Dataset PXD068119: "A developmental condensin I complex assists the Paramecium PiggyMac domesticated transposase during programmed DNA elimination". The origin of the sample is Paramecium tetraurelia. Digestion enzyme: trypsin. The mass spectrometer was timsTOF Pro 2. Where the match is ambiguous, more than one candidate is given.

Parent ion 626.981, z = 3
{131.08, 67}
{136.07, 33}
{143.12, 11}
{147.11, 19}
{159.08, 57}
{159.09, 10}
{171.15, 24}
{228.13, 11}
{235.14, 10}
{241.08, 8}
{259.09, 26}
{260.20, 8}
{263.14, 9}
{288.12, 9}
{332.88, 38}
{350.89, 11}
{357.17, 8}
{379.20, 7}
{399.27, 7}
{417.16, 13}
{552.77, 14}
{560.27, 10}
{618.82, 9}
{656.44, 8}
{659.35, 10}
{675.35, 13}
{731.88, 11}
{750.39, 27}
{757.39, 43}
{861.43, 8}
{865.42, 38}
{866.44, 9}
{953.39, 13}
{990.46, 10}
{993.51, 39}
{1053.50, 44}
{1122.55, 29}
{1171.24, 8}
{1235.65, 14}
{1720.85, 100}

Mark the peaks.
y(15): 1720.85
a(2): 131.08
b(2): 159.08
y(9): 993.51
y(8): 865.42
y(10): 1122.55
y(7): 750.39
int EE: 259.09
y(1): 147.11
y(11): 1235.65
y(10)-18^2+: 552.77
y(12)^2+: 675.35
b(4): 417.16
int IN: 228.13
y(13)^2+: 731.88
b(3): 288.12
y(2): 260.20
int EIN: 357.17
int EE-18: 241.08

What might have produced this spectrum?
1. SAEEINLEKDSQSSTLK (0.99)

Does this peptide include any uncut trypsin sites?
1 missed, following K9.

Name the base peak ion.
Identity of m/z 1720.85: y(15) - the last 15 residues (EEINLEKDSQSSTLK), charge 1+.